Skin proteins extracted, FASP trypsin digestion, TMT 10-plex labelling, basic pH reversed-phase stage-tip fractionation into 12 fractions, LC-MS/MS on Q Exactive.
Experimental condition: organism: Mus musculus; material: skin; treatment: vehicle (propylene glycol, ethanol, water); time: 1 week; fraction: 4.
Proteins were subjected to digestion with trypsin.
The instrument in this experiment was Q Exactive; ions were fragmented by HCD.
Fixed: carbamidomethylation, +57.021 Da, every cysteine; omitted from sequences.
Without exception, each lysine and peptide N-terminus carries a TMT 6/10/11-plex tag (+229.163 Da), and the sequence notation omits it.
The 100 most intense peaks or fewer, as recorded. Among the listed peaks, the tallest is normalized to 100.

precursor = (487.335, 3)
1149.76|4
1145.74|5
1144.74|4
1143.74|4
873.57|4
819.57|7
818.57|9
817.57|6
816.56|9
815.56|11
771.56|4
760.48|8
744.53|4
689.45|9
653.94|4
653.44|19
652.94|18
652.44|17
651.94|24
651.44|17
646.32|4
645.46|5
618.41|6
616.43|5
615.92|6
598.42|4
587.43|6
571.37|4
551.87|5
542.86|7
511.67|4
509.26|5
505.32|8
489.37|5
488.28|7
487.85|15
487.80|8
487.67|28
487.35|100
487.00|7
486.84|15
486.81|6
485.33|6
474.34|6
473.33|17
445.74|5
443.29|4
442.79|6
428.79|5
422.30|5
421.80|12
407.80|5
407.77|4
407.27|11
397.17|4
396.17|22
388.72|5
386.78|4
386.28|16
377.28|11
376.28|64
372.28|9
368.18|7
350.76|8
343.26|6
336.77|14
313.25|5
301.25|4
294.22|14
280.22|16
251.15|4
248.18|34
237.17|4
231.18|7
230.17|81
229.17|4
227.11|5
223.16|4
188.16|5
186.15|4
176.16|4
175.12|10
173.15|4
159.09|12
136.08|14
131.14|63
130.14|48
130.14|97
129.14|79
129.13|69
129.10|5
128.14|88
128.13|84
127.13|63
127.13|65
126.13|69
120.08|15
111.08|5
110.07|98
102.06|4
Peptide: KLAALEK (prob. 0.99)
PTMs: only the fixed ones
Formula: C59[13C]12H125N12[15N]3O16
Theoretical neutral mass: 1458.9742 Da
Bond coverage: 6 of 6
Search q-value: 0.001
Precursor neutral mass: 1458.983 Da
Order taken from the database: none
What each peak is: 102.06 E immonium, 126.13 tag reporter, 127.13 tag reporter, 127.13 tag reporter, 128.13 tag reporter, 128.14 tag reporter, 129.13 tag reporter, 129.14 tag reporter, 130.14 tag reporter, 130.14 tag reporter, 131.14 tag reporter, 230.17 tag ion, 231.18 tag ion iso1, 294.22 b1^2, 350.76 b2^2, 376.28 y1, 377.28 y1 iso1, 386.28 b3^2, 386.78 b3^2 iso1, 421.80 b4^2, 422.30 b4^2 iso1, 505.32 y2, 542.86 b6^2, 587.43 b1, 618.41 y3, 689.45 y4, 760.48 y5, 771.56 b3, 873.57 y6